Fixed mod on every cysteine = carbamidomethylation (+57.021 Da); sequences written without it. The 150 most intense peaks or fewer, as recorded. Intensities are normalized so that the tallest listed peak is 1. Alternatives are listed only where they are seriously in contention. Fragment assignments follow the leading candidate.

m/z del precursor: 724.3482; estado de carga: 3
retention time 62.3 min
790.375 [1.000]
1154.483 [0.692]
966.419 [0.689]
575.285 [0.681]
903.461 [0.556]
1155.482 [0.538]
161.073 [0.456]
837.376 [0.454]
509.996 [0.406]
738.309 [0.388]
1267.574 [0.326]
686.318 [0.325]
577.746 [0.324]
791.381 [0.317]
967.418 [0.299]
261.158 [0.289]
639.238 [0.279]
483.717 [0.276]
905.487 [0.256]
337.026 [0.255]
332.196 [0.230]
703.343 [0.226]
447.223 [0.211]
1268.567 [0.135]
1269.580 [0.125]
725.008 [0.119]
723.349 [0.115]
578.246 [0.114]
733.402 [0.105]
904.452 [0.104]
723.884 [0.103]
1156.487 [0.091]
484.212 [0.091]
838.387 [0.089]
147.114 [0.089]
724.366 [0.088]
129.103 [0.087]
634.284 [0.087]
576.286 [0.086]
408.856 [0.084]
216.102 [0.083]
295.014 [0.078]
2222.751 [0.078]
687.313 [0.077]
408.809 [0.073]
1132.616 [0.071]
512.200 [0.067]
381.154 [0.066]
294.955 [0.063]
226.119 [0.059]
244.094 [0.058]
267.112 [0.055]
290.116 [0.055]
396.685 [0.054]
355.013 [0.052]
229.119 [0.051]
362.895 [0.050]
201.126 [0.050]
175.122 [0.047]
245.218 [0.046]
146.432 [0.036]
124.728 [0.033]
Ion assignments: y1 = 147.114, y2 = 261.158, y3 = 332.196, y4 = 447.223, y6 = 575.285, y7 = 703.343, y8 = 790.375, y9 = 903.461, y1-H2O = 129.103, y7-NH3 = 686.318, int. GAD = 244.094, y6 isotope = 576.286, y8 isotope = 791.381
Candidate: [Acetyl]-NEHEEVVEFLLSQGADANK 0.90
PTMs: acetylation on the N-terminus; Elemental formula: C93H143N25O35; Calculated mass: 2170.0178 Da; Mass error: +2.3 ppm; Cleavages seen: 8 of 18; Protein match: Ankyrin repeat and SOCS box protein 2 (ASB2, Q96Q27); Precursor neutral mass: 2170.023 Da; Stretches of unproven order: N1-L10, G14-A15

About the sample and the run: Taxon: Homo sapiens. The proteins were cleaved with trypsin. The fragmentation method was HCD.